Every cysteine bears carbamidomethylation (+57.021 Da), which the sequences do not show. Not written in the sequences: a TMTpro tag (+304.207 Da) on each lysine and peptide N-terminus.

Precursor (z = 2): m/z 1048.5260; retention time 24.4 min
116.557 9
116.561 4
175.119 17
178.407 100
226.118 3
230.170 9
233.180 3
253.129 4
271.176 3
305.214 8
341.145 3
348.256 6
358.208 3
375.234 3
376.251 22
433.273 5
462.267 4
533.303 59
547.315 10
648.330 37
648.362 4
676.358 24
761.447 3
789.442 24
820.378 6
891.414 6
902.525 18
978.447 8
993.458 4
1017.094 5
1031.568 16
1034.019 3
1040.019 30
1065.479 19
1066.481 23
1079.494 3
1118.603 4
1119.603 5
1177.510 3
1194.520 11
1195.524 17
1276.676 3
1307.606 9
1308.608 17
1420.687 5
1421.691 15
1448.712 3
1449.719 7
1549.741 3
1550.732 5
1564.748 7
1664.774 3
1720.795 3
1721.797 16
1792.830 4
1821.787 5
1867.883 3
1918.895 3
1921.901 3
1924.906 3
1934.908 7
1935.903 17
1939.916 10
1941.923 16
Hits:
#1 AGNELLESSAGDDASSLR (very strong)
PTMs: only the fixed ones | Calculated mass: 2095.0354 Da | Bond coverage: 15 of 17 | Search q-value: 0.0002 | From protein: Microtubule-actin cross-linking factor 1, isoforms 6/7 (MACF1, O94854) | Position in protein: 2413-2430 | Stretches of unproven order: G11-D12, S16-L17
Ion assignments: [(175.119, "y1"), (271.176, "y2-NH3"), (305.214, "cleaved tag"), (348.256, "a1"), (358.208, "y3-NH3"), (375.234, "y3"), (376.251, "b1"), (433.273, "b2"), (462.267, "y4"), (533.303, "y5"), (547.315, "b3"), (648.330, "y6"), (648.362, "a4"), (676.358, "b4"), (761.447, "a5"), (789.442, "b5"), (820.378, "y8"), (891.414, "y9"), (902.525, "b6"), (978.447, "y10"), (1031.568, "b7"), (1040.019, "parent-NH3^2+"), (1065.479, "y11"), (1066.481, "y11 isotope"), (1118.603, "b8"), (1119.603, "b8 isotope"), (1194.520, "y12"), (1276.676, "b10"), (1307.606, "y13"), (1420.687, "y14"), (1448.712, "b12"), (1549.741, "y15"), (1720.795, "y17")]

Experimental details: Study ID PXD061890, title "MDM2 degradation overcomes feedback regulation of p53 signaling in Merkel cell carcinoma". Sample from Homo sapiens. Proteolytic enzyme: trypsin. Precursors were fragmented using HCD; instrument: Orbitrap Fusion Lumos.